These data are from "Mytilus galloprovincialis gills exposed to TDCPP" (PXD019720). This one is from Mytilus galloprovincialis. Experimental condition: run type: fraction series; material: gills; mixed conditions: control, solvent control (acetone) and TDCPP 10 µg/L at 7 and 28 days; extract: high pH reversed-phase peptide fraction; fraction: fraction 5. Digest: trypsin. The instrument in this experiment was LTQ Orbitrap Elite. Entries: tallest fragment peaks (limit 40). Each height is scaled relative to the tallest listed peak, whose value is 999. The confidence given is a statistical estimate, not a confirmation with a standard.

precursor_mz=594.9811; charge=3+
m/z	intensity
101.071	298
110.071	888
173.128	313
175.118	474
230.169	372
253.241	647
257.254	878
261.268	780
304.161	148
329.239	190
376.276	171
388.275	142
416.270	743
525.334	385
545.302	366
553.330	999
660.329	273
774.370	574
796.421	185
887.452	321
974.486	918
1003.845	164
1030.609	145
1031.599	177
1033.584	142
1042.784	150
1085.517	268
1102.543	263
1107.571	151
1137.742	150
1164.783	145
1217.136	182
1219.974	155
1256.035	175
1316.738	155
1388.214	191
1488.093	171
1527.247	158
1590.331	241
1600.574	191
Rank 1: (tmt)-VSHQQSLNDQLER, probability 99%
Modified residues: a TMT 6/10/11-plex tag on the N-terminus
Molecular formula: C71[13C]4H124N23[15N]O26
Monoisotopic mass: 1781.9223 Da
Error: -0.5 ppm
Matched intensity: 57%
Bond coverage: 11 of 12
Protein: Coiled-coil domain-containing protein 41 (MGAL_10B062091, A0A8B6HK55)
Taxon: Mytilus galloprovincialis
Neutral mass: 1781.921 Da
Residues the ladder does not order: Q10-L11
Annotation: 553.330 b3, 974.486 y8, 110.071 immonium H, 416.270 b2, 774.370 y6, 175.118 y1, 525.334 a3, 230.169 cleaved tag, 545.302 y4, 887.452 y7, 101.071 immonium Q, 660.329 y5, 1085.517 y9-NH3, 1102.543 y9, 329.239 b1, 304.161 y2, 388.275 a2